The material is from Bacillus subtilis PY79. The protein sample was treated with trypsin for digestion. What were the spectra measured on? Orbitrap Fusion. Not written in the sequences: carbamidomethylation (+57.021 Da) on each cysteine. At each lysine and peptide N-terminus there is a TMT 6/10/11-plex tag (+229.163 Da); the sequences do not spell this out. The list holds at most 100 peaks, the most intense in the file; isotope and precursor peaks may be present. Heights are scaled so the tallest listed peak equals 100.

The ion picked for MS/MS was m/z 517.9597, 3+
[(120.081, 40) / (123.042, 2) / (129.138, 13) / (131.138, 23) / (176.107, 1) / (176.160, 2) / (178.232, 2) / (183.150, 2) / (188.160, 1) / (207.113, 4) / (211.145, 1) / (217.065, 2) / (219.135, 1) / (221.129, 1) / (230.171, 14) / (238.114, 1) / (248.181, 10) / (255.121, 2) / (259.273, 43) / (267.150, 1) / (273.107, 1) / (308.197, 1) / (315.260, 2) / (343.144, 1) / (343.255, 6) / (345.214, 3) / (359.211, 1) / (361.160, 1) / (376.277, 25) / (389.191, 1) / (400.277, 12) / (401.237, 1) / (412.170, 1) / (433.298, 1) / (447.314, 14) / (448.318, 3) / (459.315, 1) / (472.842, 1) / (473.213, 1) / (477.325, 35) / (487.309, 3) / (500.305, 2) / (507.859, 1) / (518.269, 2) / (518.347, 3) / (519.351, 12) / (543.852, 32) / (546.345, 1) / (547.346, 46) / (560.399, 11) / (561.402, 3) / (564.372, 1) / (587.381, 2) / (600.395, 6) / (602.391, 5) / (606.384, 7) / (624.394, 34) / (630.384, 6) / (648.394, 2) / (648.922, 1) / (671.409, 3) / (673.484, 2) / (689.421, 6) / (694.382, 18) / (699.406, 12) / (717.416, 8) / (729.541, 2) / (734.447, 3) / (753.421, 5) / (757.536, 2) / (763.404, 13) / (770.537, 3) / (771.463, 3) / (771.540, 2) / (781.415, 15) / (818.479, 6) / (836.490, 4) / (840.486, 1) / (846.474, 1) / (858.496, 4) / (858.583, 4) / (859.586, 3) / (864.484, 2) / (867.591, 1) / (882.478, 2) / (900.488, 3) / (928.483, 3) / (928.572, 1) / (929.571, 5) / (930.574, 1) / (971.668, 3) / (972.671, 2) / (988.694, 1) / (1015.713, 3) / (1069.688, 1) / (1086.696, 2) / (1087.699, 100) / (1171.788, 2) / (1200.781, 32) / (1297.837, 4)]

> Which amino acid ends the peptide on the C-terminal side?
Lysine, K.

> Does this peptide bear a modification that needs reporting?
Yes, report oxidation on M4.

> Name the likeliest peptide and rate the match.
LGFM[+15.9949]SFFTK [confident, 99%]

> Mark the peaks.
376.28 [y1], 477.33 [y2], 624.39 [y3], 771.46 [y4], 858.50 [y5], 343.26 [b1], 400.28 [b2], 547.35 [b3], 694.38 [b4], 781.42 [b5], 928.48 [b6], 459.32 [y2-H2O], 606.38 [y3-H2O], 840.49 [y5-H2O], 630.38 [b4-CH4SO], 717.42 [b5-CH4SO], 763.40 [b5-H2O], 864.48 [b6-CH4SO], 315.26 [a1], 753.42 [a5], 900.49 [a6], 120.08 [imm. F], 230.17 [whole tag], 129.14 [reporter ion], 131.14 [reporter ion]